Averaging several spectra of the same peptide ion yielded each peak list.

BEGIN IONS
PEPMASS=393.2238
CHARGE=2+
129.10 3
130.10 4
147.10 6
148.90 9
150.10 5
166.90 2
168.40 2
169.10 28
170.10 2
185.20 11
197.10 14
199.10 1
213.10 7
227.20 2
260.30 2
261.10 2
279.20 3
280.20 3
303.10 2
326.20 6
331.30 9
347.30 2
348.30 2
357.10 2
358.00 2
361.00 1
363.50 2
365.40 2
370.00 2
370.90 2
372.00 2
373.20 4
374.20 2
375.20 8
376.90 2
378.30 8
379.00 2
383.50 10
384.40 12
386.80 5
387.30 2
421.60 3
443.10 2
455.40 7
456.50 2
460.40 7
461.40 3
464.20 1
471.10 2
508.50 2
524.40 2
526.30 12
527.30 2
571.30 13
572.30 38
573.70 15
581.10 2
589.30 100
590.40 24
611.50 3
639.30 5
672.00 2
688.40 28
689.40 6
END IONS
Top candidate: PVEEAIK, probability 0.99
Elemental formula: C35H60N8O12
Monoisotopic mass: 784.4331 Da
Taxon: Schizosaccharomyces pombe
Residues whose order the peaks leave open: none
Peak identities:
* 129.10 = y1-H2O
* 130.10 = y1-NH3
* 147.10 = y1
* 169.10 = a2
* 197.10 = b2
* 260.30 = y2
* 326.20 = b3
* 331.30 = y3
* 384.40 = precursor-H2O++
* 460.40 = y4
* 526.30 = b5
* 527.30 = b5 isotope
* 571.30 = y5-H2O
* 572.30 = y5-NH3
* 589.30 = y5
* 590.40 = y5 isotope
* 639.30 = b6
* 688.40 = y6
* 689.40 = y6 isotope

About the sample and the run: Sample origin: Schizosaccharomyces pombe. Ion dissociation was performed by CID. MS2 resolution: low (0.5 m/z tolerance).